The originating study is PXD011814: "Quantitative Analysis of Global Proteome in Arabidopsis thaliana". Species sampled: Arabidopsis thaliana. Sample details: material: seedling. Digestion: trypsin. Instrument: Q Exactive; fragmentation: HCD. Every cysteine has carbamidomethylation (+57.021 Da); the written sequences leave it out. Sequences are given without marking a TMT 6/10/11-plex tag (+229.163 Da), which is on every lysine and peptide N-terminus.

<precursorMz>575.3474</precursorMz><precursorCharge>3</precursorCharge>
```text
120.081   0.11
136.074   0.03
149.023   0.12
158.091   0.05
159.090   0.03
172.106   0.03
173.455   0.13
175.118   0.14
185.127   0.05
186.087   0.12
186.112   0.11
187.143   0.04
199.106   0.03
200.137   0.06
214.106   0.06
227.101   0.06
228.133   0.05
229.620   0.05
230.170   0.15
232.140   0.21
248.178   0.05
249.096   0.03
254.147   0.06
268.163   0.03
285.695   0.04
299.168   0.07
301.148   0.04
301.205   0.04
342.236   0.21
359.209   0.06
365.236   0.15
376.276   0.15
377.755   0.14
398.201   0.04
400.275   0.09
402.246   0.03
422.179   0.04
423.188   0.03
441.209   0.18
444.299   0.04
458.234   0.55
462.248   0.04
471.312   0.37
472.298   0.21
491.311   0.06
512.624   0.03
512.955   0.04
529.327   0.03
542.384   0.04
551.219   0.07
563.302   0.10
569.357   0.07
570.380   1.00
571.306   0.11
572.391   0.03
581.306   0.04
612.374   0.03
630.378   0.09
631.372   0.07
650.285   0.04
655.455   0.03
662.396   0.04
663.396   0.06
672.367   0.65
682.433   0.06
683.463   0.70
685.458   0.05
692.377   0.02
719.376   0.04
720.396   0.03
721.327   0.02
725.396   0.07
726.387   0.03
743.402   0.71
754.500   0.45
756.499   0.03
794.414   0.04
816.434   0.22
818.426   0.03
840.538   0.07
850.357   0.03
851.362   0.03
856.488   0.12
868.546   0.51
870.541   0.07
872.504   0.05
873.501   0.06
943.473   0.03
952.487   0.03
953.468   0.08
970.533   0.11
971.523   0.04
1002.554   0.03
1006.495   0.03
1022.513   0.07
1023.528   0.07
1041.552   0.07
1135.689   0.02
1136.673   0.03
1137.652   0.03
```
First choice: AVAVLANLATIPEGR (very strong, 99%)
Modified residues: only the fixed ones
Backbone bonds with an ion: 12 of 14
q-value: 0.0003
Stretches of unproven order: T10-I11, P12-E13
Labelled peaks: y1-NH3 = 158.091; y1 = 175.118; LA internal = 185.127; AN internal = 186.087; PE-CO internal = 199.106; NL-CO internal = 200.137; PE internal = 227.101; NL internal = 228.133; y4 2+ = 229.620; tag ion = 230.170; y2 = 232.140; LAN internal = 299.168; b1 = 301.205; b2 = 400.275; y4-NH3 = 441.209; y4 = 458.234; b3 = 471.312; a4 = 542.384; b4 = 570.380; y6 = 672.367; b5 = 683.463; y7-H2O = 725.396; y7 = 743.402; b6 = 754.500; y8 = 856.488; b7 = 868.546; y9 = 970.533; b10-H2O = 1135.689